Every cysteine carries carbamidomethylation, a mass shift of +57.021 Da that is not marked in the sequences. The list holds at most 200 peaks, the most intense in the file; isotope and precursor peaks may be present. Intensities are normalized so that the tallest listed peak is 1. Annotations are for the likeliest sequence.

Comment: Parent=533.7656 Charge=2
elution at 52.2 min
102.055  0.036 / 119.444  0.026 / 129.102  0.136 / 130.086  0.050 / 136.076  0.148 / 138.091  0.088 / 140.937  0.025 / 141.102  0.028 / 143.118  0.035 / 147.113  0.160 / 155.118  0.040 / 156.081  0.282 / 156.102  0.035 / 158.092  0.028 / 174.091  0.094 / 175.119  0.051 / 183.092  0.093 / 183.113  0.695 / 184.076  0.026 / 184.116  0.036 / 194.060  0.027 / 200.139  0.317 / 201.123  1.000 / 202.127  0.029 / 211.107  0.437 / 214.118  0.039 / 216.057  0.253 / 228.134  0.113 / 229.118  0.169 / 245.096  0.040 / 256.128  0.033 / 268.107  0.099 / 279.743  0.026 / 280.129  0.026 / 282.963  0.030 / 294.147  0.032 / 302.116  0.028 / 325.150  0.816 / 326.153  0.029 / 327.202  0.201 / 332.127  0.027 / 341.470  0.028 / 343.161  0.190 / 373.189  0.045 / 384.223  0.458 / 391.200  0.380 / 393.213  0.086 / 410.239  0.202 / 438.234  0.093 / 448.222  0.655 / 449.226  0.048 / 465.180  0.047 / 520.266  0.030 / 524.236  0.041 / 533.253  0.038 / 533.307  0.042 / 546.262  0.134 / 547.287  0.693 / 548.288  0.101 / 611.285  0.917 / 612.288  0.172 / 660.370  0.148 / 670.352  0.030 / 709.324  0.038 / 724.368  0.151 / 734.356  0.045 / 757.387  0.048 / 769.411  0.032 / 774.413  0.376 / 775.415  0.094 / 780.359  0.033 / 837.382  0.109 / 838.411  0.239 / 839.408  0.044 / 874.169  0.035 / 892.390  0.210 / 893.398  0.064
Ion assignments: 147.113 [y1], 294.147 [y2], 391.200 [y3], 448.222 [y4], 611.285 [y5], 724.368 [y6], 838.411 [y7], 229.118 [b2], 343.161 [b3], 129.102 [y1-H2O], 130.086 [y1-NH3], 327.202 [y3-CH4SO], 373.189 [y3-H2O], 384.223 [y4-CH4SO], 547.287 [y5-CH4SO], 660.370 [y6-CH4SO], 774.413 [y7-CH4SO], 211.107 [b2-H2O], 325.150 [b3-H2O], 438.234 [b4-H2O], 102.055 [a1], 201.123 [a2], 200.139 [internal-NL-CO], 214.118 [internal-VN], 228.134 [internal-NL], 245.096 [internal-PM(ox)], 302.116 [internal-GPM(ox)], 465.180 [internal-YGPM(ox)], 136.076 [imm(Y)], 202.127 [a2 M+1], 326.153 [b3-H2O M+1], 449.226 [y4 M+1], 548.288 [y5-CH4SO M+1], 612.288 [y5 M+1], 775.415 [y7-CH4SO M+1], 839.408 [y7 M+1]
Proposed peptides: {"EVNLYGPM(ox)K": "99%"}
Molecular formula: C47H75N11O15S; Theoretical neutral mass: 1065.5165 Da; Explained intensity: 72%; Bond coverage: 7 of 8; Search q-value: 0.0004; Observed mass: 1065.517 Da

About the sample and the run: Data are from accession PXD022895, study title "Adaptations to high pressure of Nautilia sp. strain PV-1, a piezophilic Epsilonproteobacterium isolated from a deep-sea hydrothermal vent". Derived from Nautilia sp. PV-1. Conditions of this sample: strain: PV-1; material: cells; genome: NZ_CP026530. The protease here was trypsin. Instrument = Q Exactive HF.